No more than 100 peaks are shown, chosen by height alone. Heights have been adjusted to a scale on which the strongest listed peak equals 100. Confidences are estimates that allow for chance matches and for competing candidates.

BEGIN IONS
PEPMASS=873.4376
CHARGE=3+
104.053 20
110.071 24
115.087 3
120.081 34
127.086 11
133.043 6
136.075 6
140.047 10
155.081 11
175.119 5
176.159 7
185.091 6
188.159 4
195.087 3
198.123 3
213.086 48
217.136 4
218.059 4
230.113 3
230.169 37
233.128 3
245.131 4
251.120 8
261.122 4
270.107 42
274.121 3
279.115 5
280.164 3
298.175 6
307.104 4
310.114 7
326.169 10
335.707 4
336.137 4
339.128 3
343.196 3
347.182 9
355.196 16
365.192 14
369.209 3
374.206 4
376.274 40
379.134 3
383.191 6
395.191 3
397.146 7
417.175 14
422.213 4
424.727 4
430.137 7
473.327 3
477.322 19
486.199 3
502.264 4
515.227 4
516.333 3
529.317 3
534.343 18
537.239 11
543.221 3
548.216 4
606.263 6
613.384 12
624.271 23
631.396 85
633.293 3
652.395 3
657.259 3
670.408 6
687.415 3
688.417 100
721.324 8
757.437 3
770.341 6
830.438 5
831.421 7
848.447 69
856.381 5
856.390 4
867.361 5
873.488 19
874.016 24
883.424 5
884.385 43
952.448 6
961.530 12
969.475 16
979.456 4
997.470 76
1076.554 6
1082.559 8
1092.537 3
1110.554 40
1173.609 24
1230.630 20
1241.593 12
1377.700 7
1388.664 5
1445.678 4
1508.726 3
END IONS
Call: NLHGDSPYLIMFGPDIC[Carbamidomethyl]GPGTK[TMT6plex]
ID confidence: 99%
Formula: C114[13C]4H181N28[15N]O34S2
Precursor mass error: +1.5 ppm
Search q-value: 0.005
Protein: Calreticulin (NEMVEDRAFT_v1g61368, A7RK57)
Position in protein: 92-113
Precursor neutral mass: 2617.291 Da
Residues the ladder does not order: N1-H3
Annotation:
| m/z | ion |
|---|---|
| 104.05 | imm M |
| 110.07 | imm H |
| 120.08 | imm F |
| 127.09 | GP-CO internal |
| 133.04 | imm C(cam) |
| 136.08 | imm Y |
| 155.08 | GP internal |
| 185.09 | SP internal |
| 195.09 | HG internal |
| 213.09 | PD internal |
| 217.14 | IM-CO internal |
| 218.06 | C[Carbamidomethyl]G internal |
| 230.17 | intact tag |
| 233.13 | PY-CO internal |
| 245.13 | IM internal |
| 251.12 | MF-CO internal |
| 261.12 | PY internal |
| 270.11 | GPD internal |
| 274.12 | IC[Carbamidomethyl] internal |
| 279.12 | MF internal |
| 310.11 | HGD internal |
| 326.17 | PDI internal |
| 335.71 | y5-H2O^2 |
| 336.14 | MFG internal |
| 347.18 | b3-H2O |
| 365.19 | b3 |
| 374.21 | PYL internal |
| 376.27 | y1 |
| 383.19 | GPDI internal |
| 397.15 | HGDS internal |
| 417.18 | FGPD internal |
| 422.21 | b4 |
| 424.73 | y6^2 |
| 477.32 | y2 |
| 486.20 | PDIC[Carbamidomethyl] internal |
| 516.33 | y3-H2O |
| 534.34 | y3 |
| 537.24 | b5 |
| 543.22 | PDIC[Carbamidomethyl]G internal |
| 606.26 | b6-H2O |
| 613.38 | y4-H2O |
| 624.27 | b6 |
| 631.40 | y4 |
| 670.41 | y5-H2O |
| 688.42 | y5 |
| 721.32 | b7 |
| 830.44 | y6-H2O |
| 831.42 | y6-NH3 |
| 848.45 | y6 |
| 856.39 | a8 |
| 867.36 | b8-NH3 |
| 884.39 | b8 |
| 961.53 | y7 |
| 969.48 | a9 |
| 979.46 | b9-H2O |
| 997.47 | b9 |
| 1076.55 | y8 |
| 1082.56 | a10 |
| 1092.54 | b10-H2O |
| 1110.55 | b10 |
| 1173.61 | y9 |
| 1230.63 | y10 |
| 1241.59 | b11 |
| 1377.70 | y11 |
| 1388.66 | b12 |
| 1445.68 | b13 |
| 1508.73 | y12 |

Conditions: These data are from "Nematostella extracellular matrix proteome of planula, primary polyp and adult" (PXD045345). The sample was obtained from Nematostella vectensis. Recorded for this sample: material: decellularized mesoglea (extracellular matrix). The proteins had been digested by trypsin. The instrument in this experiment was Q Exactive.